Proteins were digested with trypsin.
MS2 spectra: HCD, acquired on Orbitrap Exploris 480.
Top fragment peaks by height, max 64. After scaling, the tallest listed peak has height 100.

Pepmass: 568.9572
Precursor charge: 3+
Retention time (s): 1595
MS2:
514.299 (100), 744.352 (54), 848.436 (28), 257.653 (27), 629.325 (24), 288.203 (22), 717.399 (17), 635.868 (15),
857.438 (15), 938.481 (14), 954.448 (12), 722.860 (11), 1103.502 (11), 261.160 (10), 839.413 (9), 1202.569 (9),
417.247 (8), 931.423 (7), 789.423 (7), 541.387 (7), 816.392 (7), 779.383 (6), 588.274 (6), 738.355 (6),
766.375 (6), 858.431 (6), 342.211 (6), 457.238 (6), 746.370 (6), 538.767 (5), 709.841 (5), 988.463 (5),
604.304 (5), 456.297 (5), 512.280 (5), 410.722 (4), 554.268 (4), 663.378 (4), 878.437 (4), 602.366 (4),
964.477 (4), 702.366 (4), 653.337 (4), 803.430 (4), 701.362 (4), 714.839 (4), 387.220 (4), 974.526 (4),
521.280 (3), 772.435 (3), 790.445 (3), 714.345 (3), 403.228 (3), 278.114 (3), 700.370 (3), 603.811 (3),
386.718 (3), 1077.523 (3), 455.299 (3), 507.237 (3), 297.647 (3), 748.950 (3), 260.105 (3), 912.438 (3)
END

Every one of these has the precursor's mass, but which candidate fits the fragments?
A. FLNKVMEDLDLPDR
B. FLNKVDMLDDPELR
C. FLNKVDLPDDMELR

B, that is, FLNKVDMLDDPELR. The matched b and y ions number 5 for A, 15 for B and 9 for C.

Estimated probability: 99%
Assignments: y2 (288.203), y3 (417.247), y4 (514.299), y4++ (257.653), y5 (629.325), y6 (744.352), y7 (857.438), y8 (988.463), y9 (1103.502), y10 (1202.569), y12++ (722.860), b2 (261.160), b5 (602.366), b6 (717.399), b7 (848.436), y12-NH3++ (714.345), b6-NH3 (700.370), int. NKV (342.211), int. LNKV (455.299), int. NKVD (457.238)